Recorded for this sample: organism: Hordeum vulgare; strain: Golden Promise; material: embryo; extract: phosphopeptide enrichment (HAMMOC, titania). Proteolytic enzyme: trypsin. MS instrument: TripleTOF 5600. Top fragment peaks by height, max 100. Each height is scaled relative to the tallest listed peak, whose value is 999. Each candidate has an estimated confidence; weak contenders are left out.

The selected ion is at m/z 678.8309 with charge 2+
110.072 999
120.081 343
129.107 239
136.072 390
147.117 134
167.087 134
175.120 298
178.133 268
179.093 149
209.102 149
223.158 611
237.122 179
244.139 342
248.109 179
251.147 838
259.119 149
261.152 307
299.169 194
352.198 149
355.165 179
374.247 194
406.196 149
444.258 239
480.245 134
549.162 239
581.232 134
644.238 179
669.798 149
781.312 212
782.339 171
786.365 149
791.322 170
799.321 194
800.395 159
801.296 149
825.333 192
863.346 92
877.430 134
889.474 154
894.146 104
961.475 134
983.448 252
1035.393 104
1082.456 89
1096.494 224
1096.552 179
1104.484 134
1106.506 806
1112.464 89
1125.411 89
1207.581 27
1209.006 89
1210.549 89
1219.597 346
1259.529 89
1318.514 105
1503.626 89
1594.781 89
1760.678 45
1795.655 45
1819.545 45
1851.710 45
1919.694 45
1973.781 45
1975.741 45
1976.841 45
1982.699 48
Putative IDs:
  HIGGCDDTLALNK, 0.75
  HIGGCDDTIALNK, 0.20
Fragment matches, assuming the first: 110.072 imm(H), 223.158 a2, 251.147 b2, 261.152 y2, 299.169 int ALN, 374.247 y3, 889.474 y8, 1096.494 b11, 1106.506 y11, 1210.549 b12, 1219.597 y12